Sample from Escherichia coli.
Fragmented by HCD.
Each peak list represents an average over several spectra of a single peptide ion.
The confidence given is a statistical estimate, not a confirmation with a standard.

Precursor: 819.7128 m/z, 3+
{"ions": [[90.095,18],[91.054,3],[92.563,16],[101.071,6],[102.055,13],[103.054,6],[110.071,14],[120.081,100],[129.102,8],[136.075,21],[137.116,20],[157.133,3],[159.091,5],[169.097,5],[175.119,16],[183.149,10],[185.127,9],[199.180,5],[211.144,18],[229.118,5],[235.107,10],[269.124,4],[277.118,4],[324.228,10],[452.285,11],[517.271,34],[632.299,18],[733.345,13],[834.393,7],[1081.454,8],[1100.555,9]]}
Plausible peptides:
* IPLLQN(deam)GTFDFECGSTTN(deam)NVER, very likely, 85%
Chemical formula: C105H161N27O39S; Calculated mass: 2456.1166 Da; Organism: Escherichia coli; Order not fixed by the main ion series: I1-P2, L4-D10, F11-E12, C13-S15, N19-E21
Labelled peaks:
y1: 175.119
y4: 517.271
y5: 632.299
y6: 733.345
y7: 834.393
y10: 1081.454
b2: 211.144
b3: 324.228
b10: 1100.555
a2: 183.149
int(VE): 229.118
int(FE): 277.118
int(PLLQ): 452.285
Q immonium: 101.071
E immonium: 102.055
F immonium: 120.081